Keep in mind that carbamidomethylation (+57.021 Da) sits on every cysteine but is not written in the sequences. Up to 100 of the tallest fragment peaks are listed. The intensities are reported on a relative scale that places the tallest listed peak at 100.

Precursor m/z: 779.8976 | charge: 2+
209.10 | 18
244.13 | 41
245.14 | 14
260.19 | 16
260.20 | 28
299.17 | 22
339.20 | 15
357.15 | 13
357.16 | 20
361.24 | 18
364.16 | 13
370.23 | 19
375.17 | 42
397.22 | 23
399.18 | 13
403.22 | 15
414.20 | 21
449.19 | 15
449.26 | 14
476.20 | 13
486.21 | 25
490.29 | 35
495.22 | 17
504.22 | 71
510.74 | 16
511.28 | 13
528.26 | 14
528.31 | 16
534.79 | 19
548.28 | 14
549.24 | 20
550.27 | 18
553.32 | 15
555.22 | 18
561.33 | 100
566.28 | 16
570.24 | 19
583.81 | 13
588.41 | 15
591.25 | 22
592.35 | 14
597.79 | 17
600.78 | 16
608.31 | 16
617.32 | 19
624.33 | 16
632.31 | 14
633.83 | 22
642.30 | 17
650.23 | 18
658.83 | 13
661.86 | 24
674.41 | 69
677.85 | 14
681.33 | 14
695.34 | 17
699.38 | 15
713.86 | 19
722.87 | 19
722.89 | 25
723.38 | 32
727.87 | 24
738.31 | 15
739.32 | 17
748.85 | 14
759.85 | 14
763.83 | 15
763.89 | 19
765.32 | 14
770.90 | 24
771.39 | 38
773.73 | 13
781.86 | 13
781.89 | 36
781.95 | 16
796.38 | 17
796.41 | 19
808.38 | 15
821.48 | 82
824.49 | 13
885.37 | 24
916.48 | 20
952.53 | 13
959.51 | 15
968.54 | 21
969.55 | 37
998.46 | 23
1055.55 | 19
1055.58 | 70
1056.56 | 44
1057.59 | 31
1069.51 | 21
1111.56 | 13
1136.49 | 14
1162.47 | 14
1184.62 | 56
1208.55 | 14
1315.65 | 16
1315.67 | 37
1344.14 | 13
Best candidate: DKMESFFLAETLK
Estimated confidence: 99%
Runners-up: none
Formula: C71H111N15O22S
Monoisotopic mass: 1557.7749 Da
Matched intensity: 38%
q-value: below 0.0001
Residues the ladder does not order: D1-K2, L12-K13
What each peak is: 244.13 -> b2, 260.20 -> y2, 357.16 -> b3-H2O, 361.24 -> y3, 375.17 -> b3, 486.21 -> b4-H2O, 490.29 -> y4, 504.22 -> b4, 561.33 -> y5, 583.81 -> y10-H2O++, 591.25 -> b5, 674.41 -> y6, 713.86 -> y12-NH3++, 738.31 -> b6, 771.39 -> p-NH3++, 821.48 -> y7, 968.54 -> y8, 998.46 -> b8, 1055.58 -> y9, 1069.51 -> b9, 1184.62 -> y10, 1315.67 -> y11

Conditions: organism=Adineta vaga. Conditions of this sample: material: whole animal soluble protein extract. Cleaved with trypsin. The mass spectrometer used for acquisition was timsTOF Pro.